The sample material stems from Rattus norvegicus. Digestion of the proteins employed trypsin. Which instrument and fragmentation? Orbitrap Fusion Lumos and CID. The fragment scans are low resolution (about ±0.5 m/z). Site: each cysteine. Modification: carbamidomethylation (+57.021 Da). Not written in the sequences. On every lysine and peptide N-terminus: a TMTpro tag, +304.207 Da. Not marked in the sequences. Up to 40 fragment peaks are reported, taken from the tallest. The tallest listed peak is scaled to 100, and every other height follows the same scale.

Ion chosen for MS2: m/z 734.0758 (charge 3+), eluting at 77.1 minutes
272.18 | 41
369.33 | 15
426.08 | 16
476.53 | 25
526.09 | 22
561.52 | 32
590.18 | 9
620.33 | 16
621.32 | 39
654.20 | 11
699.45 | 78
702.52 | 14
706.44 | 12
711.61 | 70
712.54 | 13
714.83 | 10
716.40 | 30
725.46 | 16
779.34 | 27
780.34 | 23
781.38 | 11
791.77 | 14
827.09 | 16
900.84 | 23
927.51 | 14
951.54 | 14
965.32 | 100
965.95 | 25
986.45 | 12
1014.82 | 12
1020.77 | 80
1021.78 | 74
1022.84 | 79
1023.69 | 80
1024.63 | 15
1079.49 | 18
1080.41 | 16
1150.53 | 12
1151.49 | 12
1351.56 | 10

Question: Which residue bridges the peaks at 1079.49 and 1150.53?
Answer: Observed 71.04, residue mass 71.04, matched to alanine (A).

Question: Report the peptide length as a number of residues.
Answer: Residue count: 14.

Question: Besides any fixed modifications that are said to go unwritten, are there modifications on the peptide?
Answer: No modification to report.

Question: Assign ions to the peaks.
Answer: y2 +PR 272.18, y6 779.34, y9 +GQD 1079.49, y10 +A 1150.53, b1++ +K 369.33, b2++ +I 426.08, b3 +T 951.54, b3++ 476.53, b4++ +V 526.09, b5++ +A 561.52, b6++ +G 590.18, b7++ +Q 654.20, b8++ +D 711.61, b9++ +C 791.77, b10++ +A 827.09, b11++ +F 900.84, b12++ +E 965.32, b8-H2O++ 702.52

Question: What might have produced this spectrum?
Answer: KITVAGQDCAFEPR - near certain, 99%

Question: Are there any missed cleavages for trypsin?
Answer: 1, C-terminal to K1.